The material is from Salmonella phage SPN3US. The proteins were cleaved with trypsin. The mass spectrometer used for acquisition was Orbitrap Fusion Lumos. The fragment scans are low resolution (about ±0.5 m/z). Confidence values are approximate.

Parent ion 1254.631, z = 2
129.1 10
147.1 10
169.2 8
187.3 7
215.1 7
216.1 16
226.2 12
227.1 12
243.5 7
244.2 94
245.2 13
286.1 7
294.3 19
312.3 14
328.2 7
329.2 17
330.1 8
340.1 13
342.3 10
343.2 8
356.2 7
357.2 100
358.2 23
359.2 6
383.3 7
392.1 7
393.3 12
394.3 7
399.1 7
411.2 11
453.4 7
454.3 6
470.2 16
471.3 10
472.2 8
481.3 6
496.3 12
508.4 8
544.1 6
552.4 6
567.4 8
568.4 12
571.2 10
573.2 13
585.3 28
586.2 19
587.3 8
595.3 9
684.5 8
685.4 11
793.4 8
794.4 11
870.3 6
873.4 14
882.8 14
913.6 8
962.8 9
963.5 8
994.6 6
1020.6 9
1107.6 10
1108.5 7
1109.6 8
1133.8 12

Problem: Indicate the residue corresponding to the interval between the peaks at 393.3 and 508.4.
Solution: The gap comes to 115.1. The residue that fits is aspartate (D), residue mass 115.0.

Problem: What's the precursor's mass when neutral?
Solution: That works out to 2507.247 Da: (m/z − 1.00728) × 2.

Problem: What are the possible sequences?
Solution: NELLDVSDVSDTINSIREDVFK
Reliability: firm, 99%

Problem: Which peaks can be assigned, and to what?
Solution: y1 (147.1), y2 (294.3), y3 (393.3), y4 (508.4), y6 (793.4), y9 (1107.6), y17^2+ (962.8), b2 (244.2), b3 (357.2), b4 (470.2), b5 (585.3), b6 (684.5), y1-18 (129.1), b2-18 (226.2), b3-17 (340.1), b4-17 (453.4), b5-18 (567.4), b5-17 (568.4), a2 (216.1), a3 (329.2), b3 isotope (358.2), y9 isotope (1108.5)

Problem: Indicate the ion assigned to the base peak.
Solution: The signal at m/z 357.2 is annotated b3: the first 3 residues (NEL), charge 1+.

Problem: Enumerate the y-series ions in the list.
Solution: y1, y2, y3, y4, y6, y9 and y17.

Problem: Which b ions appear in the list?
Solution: b2, b3, b4, b5 and b6.